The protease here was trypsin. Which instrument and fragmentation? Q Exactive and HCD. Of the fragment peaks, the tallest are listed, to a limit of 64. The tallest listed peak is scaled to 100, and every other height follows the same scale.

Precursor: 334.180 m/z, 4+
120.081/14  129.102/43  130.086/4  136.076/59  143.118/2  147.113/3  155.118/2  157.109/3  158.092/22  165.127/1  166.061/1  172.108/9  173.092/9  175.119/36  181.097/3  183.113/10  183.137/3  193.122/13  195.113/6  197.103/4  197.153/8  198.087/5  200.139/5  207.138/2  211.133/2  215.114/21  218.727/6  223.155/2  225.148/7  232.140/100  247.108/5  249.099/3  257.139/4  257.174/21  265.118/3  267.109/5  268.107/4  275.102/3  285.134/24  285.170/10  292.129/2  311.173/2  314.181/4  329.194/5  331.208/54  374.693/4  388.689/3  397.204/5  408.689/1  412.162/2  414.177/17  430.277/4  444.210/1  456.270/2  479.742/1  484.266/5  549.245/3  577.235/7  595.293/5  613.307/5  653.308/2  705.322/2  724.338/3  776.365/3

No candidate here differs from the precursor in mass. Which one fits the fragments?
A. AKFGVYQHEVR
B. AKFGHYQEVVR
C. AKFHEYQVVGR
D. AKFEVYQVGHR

C fits best. Matched b and y ions: 2 for A, 2 for B, 9 for C and 2 for D.

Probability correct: 98%
Fragment matches: F immonium at 120.081 | Y immonium at 136.076 | y1-H2O at 157.109 | y1-NH3 at 158.092 | y1 at 175.119 | b2-NH3 at 183.113 | b2 at 200.139 | y2-NH3 at 215.114 | y2 at 232.140 | int HE-H2O at 249.099 | int FH-CO at 257.139 | int HE at 267.109 | int FH at 285.134 | int YQ at 292.129 | y3-NH3 at 314.181 | b3-H2O at 329.194 | y3 at 331.208 | b6 2+ at 388.689 | int FHE at 414.177 | y4 at 430.277 | a4 at 456.270 | b4 at 484.266 | int FHEY at 577.235 | b5-H2O at 595.293 | b5 at 613.307 | b6 at 776.365